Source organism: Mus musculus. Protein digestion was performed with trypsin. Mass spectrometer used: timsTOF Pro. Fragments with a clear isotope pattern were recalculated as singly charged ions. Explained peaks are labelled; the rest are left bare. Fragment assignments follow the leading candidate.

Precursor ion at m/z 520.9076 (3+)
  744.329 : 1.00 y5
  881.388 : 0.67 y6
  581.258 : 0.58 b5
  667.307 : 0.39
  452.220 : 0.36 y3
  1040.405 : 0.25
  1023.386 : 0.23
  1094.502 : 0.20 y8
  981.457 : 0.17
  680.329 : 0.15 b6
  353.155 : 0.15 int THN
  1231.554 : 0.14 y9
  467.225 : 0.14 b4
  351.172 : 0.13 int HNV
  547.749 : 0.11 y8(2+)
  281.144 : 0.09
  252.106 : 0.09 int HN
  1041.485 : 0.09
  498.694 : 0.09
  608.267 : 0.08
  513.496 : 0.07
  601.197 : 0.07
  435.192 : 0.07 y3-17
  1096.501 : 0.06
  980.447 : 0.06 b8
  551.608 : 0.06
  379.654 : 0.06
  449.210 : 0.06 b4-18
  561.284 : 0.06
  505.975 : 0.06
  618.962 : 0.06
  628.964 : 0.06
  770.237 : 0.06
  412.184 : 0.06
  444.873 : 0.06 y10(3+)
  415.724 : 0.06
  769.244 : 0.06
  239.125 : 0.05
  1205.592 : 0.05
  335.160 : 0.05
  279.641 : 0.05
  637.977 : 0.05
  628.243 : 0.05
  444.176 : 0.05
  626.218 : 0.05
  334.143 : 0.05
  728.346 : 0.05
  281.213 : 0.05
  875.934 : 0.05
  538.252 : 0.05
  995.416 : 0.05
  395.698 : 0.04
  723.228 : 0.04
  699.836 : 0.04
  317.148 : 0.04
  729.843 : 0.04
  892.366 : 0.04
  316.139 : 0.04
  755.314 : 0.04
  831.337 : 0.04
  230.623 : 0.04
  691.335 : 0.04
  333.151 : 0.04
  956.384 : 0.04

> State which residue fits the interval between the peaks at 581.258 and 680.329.
The spacing comes out at 99.071. That corresponds to valine (V), residue mass 99.068.

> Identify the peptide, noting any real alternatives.
DITHNVHYENYR - 99%